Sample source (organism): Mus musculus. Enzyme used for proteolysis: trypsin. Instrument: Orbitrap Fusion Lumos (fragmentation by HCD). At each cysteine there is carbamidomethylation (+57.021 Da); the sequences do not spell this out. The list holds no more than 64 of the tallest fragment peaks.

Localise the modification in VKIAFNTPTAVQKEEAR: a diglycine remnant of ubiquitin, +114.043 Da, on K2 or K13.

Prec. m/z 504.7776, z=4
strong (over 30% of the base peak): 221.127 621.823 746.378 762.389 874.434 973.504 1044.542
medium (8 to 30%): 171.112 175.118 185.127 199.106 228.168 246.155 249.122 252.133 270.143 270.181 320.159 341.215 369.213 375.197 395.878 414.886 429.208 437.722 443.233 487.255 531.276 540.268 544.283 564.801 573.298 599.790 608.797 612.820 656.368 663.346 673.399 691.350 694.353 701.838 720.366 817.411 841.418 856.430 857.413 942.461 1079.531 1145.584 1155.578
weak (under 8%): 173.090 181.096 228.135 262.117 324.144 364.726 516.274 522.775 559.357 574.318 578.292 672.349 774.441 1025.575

The peptide is VKIAFNTPTAVQK(gg)EEAR, with the modification on K13. y10++ at 621.823, y5 at 746.378 and y6 at 874.434 can be matched with the modification on K13, but not with it on K2.

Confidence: 0.99
Peak assignments:
171.112: internal AV
173.090: internal TA
175.118: y1
181.096: internal TP-H2O
185.127: internal IA
199.106: internal TP
228.135: internal VQ
228.168: b2
246.155: y2
252.133: internal PTA-H2O
262.117: internal FN
270.143: internal PTA
369.213: internal PTAV
375.197: y3
414.886: y10+++
429.208: y6-NH3++
437.722: y6++
487.255: y7++
522.775: y8++
559.357: b5
573.298: y9++
612.820: y10-H2O++
621.823: y10++
656.368: b6-NH3
663.346: y11-H2O++
672.349: y11++
673.399: b6
720.366: y12-H2O++
746.378: y5
774.441: b7
856.430: y6-H2O
857.413: y6-NH3
874.434: y6
973.504: y7
1025.575: b10-H2O
1044.542: y8
1145.584: y9